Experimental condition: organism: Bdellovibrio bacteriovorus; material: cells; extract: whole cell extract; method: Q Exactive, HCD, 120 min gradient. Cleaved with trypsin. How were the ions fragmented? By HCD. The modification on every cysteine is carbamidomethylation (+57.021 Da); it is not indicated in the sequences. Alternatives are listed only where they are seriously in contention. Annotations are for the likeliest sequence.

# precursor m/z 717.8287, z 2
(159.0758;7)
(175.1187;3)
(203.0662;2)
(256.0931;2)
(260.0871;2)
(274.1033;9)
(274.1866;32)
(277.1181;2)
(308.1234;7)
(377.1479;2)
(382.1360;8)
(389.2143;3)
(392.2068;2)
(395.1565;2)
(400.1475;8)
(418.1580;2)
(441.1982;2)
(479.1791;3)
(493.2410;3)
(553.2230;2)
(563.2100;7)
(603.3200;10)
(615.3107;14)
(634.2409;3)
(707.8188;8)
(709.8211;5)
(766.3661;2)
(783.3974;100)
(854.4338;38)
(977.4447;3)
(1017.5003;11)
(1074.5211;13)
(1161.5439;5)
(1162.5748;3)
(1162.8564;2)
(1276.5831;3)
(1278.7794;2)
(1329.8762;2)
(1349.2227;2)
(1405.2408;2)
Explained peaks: 175.1187 (y1+), 274.1866 (y2+), 389.2143 (y3+), 615.3107 (y5+), 783.3974 (y7+), 392.2068 (y7++), 854.4338 (y8+), 1017.5003 (y9+), 1074.5211 (y10+), 1161.5439 (y11+), 1276.5831 (y12+), 159.0758 (b2+), 274.1033 (b3+), 418.1580 (b5+), 766.3661 (y7-NH3+), 256.0931 (b3-H2O+), 400.1475 (b5-H2O+), 563.2100 (b6-H2O+), 634.2409 (b7-H2O+), 203.0662 (internal DS), 260.0871 (internal DSG), 308.1234 (internal SGY), 441.1982 (internal PEDV)
Likeliest peptide: SADSGYAPAPEDVR [99%]
Molecular formula: C60H91N17O24 | Calculated monoisotopic mass: 1433.6423 Da | Precursor mass error: +0.4 ppm | Explained intensity: 82% | Bonds covered: 10 of 13 | From protein: Lipoprotein (B9G79_14495, A0A1Z3NB61) | Order not shown by the fragments: S1-A2, P8-A9, P10-E11